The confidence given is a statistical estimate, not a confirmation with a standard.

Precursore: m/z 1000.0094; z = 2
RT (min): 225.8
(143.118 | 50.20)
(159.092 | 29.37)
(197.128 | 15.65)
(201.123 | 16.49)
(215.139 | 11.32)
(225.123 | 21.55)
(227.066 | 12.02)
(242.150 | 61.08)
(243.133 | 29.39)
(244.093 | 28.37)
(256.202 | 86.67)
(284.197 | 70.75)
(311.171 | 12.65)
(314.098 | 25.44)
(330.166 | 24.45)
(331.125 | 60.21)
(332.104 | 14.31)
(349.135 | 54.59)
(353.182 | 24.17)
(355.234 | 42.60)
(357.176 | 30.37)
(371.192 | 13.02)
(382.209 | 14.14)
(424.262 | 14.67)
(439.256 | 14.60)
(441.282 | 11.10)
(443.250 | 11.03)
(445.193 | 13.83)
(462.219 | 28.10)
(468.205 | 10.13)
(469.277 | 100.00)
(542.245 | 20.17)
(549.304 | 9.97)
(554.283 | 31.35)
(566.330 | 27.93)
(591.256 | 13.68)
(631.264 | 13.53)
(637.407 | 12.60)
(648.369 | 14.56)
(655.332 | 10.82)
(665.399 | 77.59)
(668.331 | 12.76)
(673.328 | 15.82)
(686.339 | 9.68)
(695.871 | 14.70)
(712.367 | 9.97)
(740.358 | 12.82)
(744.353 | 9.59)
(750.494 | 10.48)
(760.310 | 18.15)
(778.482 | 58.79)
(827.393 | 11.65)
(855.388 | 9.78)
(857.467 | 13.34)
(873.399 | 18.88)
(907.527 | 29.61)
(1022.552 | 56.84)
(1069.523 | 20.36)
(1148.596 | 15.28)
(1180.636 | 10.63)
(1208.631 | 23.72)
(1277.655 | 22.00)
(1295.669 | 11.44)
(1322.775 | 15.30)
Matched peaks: 349.135 -> y3, 462.219 -> y4, 284.197 -> b2, 355.234 -> b3, 469.277 -> b4, 566.330 -> b5, 665.399 -> b6, 778.482 -> b7, 907.527 -> b8, 1022.552 -> b9, 1208.631 -> b10, 1295.669 -> b11, 331.125 -> y3-H2O, 445.193 -> y4-NH3, 686.339 -> y6-H2O, 549.304 -> b5-NH3, 648.369 -> b6-NH3, 1277.655 -> b11-H2O, 143.118 -> a1, 256.202 -> a2, 441.282 -> a4, 637.407 -> a6, 1180.636 -> a10, 197.128 -> int PV, 201.123 -> int SL, 215.139 -> int IE-CO, 225.123 -> int IE-H2O, 242.150 -> int LQ, 243.133 -> int IE, 244.093 -> int QD, 311.171 -> int NPV, 330.166 -> int SLE, 353.182 -> int ELQ-H2O, 357.176 -> int LQD, 371.192 -> int ELQ, 382.209 -> int ANPV, 439.256 -> int PVIE, 443.250 -> int SLEL, 554.283 -> int PVIED, 740.358 -> int PVIEDW, 159.092 -> immonium W
Peptide call: (cam)-LLANPVIEDWSLELQDS
P(correct): 0.75
Measured neutral mass: 1998.004 Da

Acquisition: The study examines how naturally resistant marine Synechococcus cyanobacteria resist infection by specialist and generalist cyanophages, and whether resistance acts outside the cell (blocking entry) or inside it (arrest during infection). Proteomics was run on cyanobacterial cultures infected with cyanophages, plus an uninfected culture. Conditions of this sample: organism: Synechococcus; treatment: cyanophage infection. Digestion of the proteins employed trypsin. Measured on Q Exactive (HCD).